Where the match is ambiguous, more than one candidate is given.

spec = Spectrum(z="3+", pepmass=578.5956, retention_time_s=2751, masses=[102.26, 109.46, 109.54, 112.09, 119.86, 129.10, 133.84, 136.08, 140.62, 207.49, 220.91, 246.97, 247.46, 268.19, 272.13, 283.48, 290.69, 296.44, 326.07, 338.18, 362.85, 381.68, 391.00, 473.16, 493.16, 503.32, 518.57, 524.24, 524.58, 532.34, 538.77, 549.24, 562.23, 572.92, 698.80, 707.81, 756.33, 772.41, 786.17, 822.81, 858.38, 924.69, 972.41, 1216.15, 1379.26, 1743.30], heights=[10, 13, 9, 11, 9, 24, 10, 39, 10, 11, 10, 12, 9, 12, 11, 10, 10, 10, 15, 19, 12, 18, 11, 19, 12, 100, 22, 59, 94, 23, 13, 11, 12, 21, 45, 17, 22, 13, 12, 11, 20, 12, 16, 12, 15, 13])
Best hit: RDYNGRNQGGYDRY
Chance of being right: 90%
Alternatives: none
Modified residues: none
Molecular formula: C72H104N26O25
Monoisotopic mass: 1732.7666 Da
Matched intensity: 24%
Backbone bonds with an ion: 5 of 13
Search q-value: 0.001
Observed mass: 1732.765 Da
Fragment ions: 112.09: R-NH3 immonium | 136.08: Y immonium | 272.13: b2 | 338.18: y2 | 381.68: b6²⁺ | 549.24: b4 | 572.92: p-NH3³⁺ | 698.80: b12²⁺ | 858.38: y7 | 972.41: y8

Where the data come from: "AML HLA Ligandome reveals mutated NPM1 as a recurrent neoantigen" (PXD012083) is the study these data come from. Material from Homo sapiens was analysed. Experimental condition: material: peripheral blood mononuclear cells; clinical group: acute myeloid leukemia; extract: HLA-bound peptides (immunoprecipitation). There was no protease digestion in this experiment. Fragmented by HCD.